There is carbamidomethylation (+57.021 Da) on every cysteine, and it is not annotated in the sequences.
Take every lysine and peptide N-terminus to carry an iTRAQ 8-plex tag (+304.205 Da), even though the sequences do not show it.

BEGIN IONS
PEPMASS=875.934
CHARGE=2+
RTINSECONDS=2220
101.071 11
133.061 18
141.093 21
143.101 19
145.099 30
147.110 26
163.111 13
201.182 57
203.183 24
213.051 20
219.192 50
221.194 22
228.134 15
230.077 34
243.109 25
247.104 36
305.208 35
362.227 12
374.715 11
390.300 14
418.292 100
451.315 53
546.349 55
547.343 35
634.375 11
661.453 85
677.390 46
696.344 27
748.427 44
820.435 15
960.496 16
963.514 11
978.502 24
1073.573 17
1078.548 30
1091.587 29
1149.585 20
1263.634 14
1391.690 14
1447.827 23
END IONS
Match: LQMAQSDANQINN
P(correct): 99%
Runners-up: none
Modified residues: only the fixed ones | Calculated mass: 1749.8623 Da | Backbone bonds with an ion: 11 of 12 | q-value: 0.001 | Neutral mass: 1749.853 Da | Peptide ends: one end was not made by the enzyme | Order not fixed by the main ion series: Q5-S6
Fragment assignments:
101.071	immonium Q
133.061	y1
230.077	y2-NH3
247.104	y2
390.300	a1
418.292	b1
546.349	b2
677.390	b3
748.427	b4
963.514	b6
1078.548	b7
1149.585	b8
1263.634	b9
1391.690	b10

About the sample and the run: The sample was taken from Penaeus vannamei. Experimental condition: material: hepatopancreas; treatment: white spot syndrome virus infection; time: 12 h post infection. Proteolysis: trypsin. Instrument for these spectra: Q Exactive HF.